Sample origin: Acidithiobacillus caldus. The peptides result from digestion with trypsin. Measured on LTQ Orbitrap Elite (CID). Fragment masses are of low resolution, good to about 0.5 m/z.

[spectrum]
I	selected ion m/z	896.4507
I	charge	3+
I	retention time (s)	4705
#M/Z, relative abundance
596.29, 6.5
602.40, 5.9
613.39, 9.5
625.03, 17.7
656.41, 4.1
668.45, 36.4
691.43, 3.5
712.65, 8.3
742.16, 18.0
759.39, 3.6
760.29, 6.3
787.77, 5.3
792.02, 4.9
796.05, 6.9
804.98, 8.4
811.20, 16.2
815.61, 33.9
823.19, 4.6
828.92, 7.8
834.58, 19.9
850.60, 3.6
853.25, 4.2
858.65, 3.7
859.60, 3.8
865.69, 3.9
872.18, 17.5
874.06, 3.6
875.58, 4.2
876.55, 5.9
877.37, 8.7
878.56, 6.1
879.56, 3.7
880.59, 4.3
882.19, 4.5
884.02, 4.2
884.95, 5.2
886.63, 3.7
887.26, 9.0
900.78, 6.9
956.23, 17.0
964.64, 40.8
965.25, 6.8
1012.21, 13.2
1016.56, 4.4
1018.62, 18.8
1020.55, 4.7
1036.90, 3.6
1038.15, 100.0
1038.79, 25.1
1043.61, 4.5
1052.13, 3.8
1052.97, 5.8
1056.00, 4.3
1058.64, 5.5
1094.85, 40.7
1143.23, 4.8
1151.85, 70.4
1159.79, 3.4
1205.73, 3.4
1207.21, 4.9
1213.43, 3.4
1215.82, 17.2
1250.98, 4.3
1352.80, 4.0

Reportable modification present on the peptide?
The answer is no.

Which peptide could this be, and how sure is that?
DAAQNLFQGLFFSPDRYDLSAVGR 99%

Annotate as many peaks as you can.
b6-17 at 596.29; y6 at 602.40; b6 at 613.39; y11^2 at 625.03; y12^2 at 668.45; y13^2 at 742.16; b7 at 760.29; y14^2 at 815.61; y22^3 at 834.58; y15^2 at 872.18; y8 at 880.59; y17^2 at 964.64; y9-18 at 1018.62; y18^2 at 1038.15; b18^2 at 1043.61; b10 at 1058.64; y19^2 at 1094.85; y20^2 at 1151.85; b11 at 1205.73; y21^2 at 1215.82; b12 at 1352.80

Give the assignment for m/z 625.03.
mz=625.03; ion=y11^2; description=the last 11 residues (PDRYDLSAVGR), charge 2+

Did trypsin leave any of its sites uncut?
1, namely after R16.

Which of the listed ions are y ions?
y6, y8, y11, y12, y13, y14, y15, y17, y18, y19, y20, y21 and y22.